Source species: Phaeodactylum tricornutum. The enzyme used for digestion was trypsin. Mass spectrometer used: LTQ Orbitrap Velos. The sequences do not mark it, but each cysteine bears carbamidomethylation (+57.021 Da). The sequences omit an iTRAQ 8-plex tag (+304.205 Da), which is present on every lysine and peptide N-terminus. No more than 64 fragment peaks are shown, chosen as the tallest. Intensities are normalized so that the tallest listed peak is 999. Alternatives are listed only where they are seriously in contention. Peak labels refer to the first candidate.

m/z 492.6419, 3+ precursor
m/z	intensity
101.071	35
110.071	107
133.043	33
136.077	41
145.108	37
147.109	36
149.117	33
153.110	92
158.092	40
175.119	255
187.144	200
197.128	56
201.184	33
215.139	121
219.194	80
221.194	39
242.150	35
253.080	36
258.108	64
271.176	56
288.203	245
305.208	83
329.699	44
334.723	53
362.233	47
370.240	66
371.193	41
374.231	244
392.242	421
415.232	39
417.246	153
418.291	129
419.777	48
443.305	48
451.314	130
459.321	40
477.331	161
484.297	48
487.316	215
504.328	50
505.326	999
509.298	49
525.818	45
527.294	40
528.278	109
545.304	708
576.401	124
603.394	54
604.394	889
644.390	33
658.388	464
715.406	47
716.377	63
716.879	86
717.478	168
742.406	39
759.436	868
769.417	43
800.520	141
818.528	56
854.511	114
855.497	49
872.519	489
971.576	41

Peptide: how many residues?
10 residues long.

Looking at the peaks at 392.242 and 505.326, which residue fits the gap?
A difference of 113.084 is observed; it matches leucine or isoleucine (L/I), residue mass 113.084.

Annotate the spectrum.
{"175.119": "y1", "288.203": "y2", "417.246": "y3", "545.304": "y4", "658.388": "y5", "329.699": "y5++", "759.436": "y6", "872.519": "y7", "392.242": "b1", "505.326": "b2", "604.394": "b3", "717.478": "b4", "818.528": "b5", "158.092": "y1-NH3", "271.176": "y2-NH3", "527.294": "y4-H2O", "528.278": "y4-NH3", "742.406": "y6-NH3", "854.511": "y7-H2O", "855.497": "y7-NH3", "487.316": "b2-H2O", "800.520": "b5-H2O", "477.331": "a2", "576.401": "a3", "187.144": "int(LT-CO)", "197.128": "int(LT-H2O)", "215.139": "int(LT)", "242.150": "int(IQ)", "258.108": "int(QE)", "371.193": "int(IQE)", "101.071": "immonium Q"}

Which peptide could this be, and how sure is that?
SLVLTIQELR (prob. 99%)

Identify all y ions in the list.
y1, y2, y3, y4, y5, y6 and y7.